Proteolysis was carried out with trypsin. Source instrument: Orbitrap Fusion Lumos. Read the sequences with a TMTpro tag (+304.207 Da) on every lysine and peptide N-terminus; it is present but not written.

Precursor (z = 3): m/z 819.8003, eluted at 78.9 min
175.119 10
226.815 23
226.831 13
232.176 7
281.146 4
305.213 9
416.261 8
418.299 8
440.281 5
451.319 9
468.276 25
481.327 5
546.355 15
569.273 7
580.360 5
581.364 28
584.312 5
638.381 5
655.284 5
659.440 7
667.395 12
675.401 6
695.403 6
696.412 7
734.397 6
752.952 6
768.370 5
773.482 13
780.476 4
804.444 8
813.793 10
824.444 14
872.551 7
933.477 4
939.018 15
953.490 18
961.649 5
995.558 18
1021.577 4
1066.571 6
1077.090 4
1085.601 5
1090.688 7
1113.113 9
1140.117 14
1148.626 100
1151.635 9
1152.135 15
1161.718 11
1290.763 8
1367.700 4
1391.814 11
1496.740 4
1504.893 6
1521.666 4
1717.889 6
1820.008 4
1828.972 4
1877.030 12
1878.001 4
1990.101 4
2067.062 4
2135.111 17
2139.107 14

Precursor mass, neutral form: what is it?
Result 2456.379 Da; calc: (m/z − 1.00728) × 3.

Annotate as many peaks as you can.
* 175.119 = y1 +R
* 416.261 = y4 +GAL
* 961.649 = y6 +IK
* 481.327 = y6++
* 1090.688 = y7 +E
* 1161.718 = y8 +A
* 1290.763 = y9 +E
* 1391.814 = y10 +T
* 696.412 = y10++
* 1504.893 = y11 +L
* 752.952 = y11++
* 1820.008 = y14 +GEE
* 1877.030 = y15 +G
* 939.018 = y15++
* 1990.101 = y16 +L
* 995.558 = y16++
* 468.276 = b1 +Y
* 581.364 = b2 +L
* 638.381 = b3 +G
* 695.403 = b4 +G
* 824.444 = b5 +E
* 953.490 = b6 +E
* 1066.571 = b7 +L
* 1367.700 = b10 +TEA
* 1496.740 = b11 +E
* 1085.601 = b15++
* 1077.090 = b15-NH3++
* 440.281 = a1
* 813.793 = precursor-H2O+++
* 305.213 = cleaved tag

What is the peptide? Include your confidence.
1) YLGGEELTEAEIKGALR 0.99
Another precursor seems to contribute: EQLEEM[Oxidation]GLINVTLSEK [z=3] - y1 451.319, y2 580.360, y3 667.395, b3 675.401, y4 780.476, b4 804.444, b5 933.477